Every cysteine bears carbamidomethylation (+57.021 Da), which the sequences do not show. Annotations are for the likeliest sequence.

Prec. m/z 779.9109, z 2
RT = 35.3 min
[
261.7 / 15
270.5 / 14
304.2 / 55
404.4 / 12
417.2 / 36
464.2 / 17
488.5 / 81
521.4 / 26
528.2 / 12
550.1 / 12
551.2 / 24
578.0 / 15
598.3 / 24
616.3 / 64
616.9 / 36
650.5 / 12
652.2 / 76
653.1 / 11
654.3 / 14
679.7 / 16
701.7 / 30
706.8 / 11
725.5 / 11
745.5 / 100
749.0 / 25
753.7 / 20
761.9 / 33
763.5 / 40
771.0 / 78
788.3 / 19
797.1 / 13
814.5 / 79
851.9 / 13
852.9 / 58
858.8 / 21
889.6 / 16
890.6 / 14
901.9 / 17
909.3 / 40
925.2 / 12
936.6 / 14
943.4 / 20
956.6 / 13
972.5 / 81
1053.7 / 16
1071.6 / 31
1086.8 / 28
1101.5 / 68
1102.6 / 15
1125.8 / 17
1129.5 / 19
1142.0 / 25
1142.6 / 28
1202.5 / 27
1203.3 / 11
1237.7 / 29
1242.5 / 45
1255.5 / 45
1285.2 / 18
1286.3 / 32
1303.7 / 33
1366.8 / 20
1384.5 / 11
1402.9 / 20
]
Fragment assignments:
y2	304.2
y3	417.2
y4	488.5
y9++	551.2
y5-H2O	598.3
y5	616.3
y11++	652.2
y6	745.5
precursor-H2O++	771.0
b8	814.5
b9	943.4
y8	972.5
b10	1071.6
y9	1101.5
y9 M+1	1102.6
b11	1142.6
y10	1202.5
b12-H2O	1237.7
b12	1255.5
y11	1303.7
b13-H2O	1366.8
y12	1402.9
ID: GVVTTENIEQAIER
Probability: 99%
Modified residues: none; Molecular formula: C65H111N19O25; Calculated monoisotopic mass: 1557.7999 Da; Bond coverage: 10 of 13; Source protein: 6,7-dimethyl-8-ribityllumazine synthase (ribH, A0A136WC17); Organism: Anaerotignum neopropionicum; Neutral mass: 1557.807 Da; Termini: one end was not made by the enzyme

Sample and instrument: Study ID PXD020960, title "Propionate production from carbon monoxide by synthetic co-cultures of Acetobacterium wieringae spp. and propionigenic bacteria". The study's record names Acetobacterium wieringae and Anaerotignum neopropionicum DSM 3847. Sample conditions: strain: Acetobacterium wieringae strain JM + Anaerotignum neopropionicum DSM 3847; material: cell pellet; treatment: carbon monoxide with 20 mM acetate; medium: basal medium with 1 mM formate, 0.1 g/L yeast extract, 20 mM acetate, CO/N2/CO2 (50:30:20) headspace; time: day 15; extract: SDS lysate, in-gel trypsin digest; fraction: gel slice 4. For digestion, trypsin was used. Tandem mass spectra were obtained on LTQ Orbitrap by means of CID fragmentation. Fragment tolerance: 0.5 m/z.